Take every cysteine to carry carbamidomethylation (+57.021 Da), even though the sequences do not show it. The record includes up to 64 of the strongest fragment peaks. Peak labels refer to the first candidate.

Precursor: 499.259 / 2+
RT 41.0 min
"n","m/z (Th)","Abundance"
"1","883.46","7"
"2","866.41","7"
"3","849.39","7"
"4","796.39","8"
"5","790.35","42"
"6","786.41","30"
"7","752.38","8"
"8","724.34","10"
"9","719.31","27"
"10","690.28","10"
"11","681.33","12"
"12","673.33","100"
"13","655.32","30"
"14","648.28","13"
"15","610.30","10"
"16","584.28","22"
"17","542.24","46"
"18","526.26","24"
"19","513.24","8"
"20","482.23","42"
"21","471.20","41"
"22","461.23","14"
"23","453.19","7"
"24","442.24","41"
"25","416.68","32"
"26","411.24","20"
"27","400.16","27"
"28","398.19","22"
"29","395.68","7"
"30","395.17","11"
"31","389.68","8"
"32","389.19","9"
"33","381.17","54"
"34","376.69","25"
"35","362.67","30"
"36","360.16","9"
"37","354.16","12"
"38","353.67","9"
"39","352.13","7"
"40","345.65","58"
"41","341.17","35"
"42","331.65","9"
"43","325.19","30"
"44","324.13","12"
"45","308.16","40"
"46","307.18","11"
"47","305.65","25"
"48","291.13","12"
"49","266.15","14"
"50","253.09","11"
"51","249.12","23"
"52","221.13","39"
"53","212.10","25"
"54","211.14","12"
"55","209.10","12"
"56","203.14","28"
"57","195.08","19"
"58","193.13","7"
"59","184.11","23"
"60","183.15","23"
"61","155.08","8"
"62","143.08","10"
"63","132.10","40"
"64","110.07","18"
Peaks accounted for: 673.33 = y6; 471.20 = internal FDHA; 442.24 = y8^2; 132.10 = y1; 308.16 = b3-17; 362.67 = b6^2; 655.32 = y6-18; 325.19 = b3; 786.41 = y7; 203.14 = y2; 400.16 = internal FDH; 212.10 = b2; 526.26 = y5; 183.15 = internal PL-28; 184.11 = a2; 398.19 = b7^2; 411.24 = y4; 195.08 = b2-17; 110.07 = imm(H); 211.14 = internal PL; 209.10 = internal HA; 354.16 = b6-17^2; 324.13 = internal DHA; 681.33 = internal PLFDHA; 307.18 = b3-18; 253.09 = internal DH; 395.17 = internal DHAA; 724.34 = b6; 610.30 = internal PLFDH; 143.08 = internal AA; 353.67 = b6-18^2; 389.19 = b7-18^2; 389.68 = b7-17^2; 513.24 = internal LFDH; 849.39 = b8-17; 866.41 = b8; 883.46 = y8
Match: NPLFDHAAL, 0.99
Matched intensity: 57% | Bond coverage: 8 of 8 | Protein match: Neural proliferation differentiation and control protein 1 (NPDC1, Q9NQX5) | Measured neutral mass: 996.503 Da

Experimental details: Source species: Homo sapiens. The experiment used HCD for fragmentation.